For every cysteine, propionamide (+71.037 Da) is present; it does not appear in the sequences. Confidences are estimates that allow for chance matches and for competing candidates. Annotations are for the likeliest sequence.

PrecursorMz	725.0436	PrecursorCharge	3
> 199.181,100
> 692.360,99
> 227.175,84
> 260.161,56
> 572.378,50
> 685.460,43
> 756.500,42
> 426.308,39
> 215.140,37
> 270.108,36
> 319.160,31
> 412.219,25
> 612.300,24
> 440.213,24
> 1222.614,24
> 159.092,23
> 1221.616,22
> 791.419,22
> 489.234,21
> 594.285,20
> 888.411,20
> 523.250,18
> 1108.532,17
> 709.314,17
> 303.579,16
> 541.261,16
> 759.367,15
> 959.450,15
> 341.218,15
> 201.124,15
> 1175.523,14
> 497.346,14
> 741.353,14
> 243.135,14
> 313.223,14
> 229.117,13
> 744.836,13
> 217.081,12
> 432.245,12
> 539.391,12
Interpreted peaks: y2 at 260.16, y5 at 572.38, y6 at 685.46, y7 at 756.50, b3 at 270.11, b5 at 440.21, b6 at 541.26, b7 at 612.30, b8 at 759.37, b9 at 888.41, b10 at 959.45, b12 at 1175.52, y2-NH3 at 243.14, b6-H2O at 523.25, b7-H2O at 594.29, b8-H2O at 741.35, a5 at 412.22, int. AIK at 313.22, int. IKAL at 426.31
Shortlist: {"GPDGLTAFEATDNQAIKALLQ": "high, 95%"}
Matched intensity: 45% | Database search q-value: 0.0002 | From protein: Myotrophin (MTPN, Q3T0F7) | Protein's organism: Bos taurus | Observed mass: 2172.109 Da | Order taken from the database: G1-D3, G4-L5, T11-D12, N13-Q14, K17-L19, L20-Q21

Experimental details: The sample under study is from Bos taurus. Conditions of this sample: strain: German Holstein; material: kidney cortex and medulla; medium: total mixed ration, 15% crude protein. Digestion of the proteins employed trypsin. Data were collected on Q Exactive HF.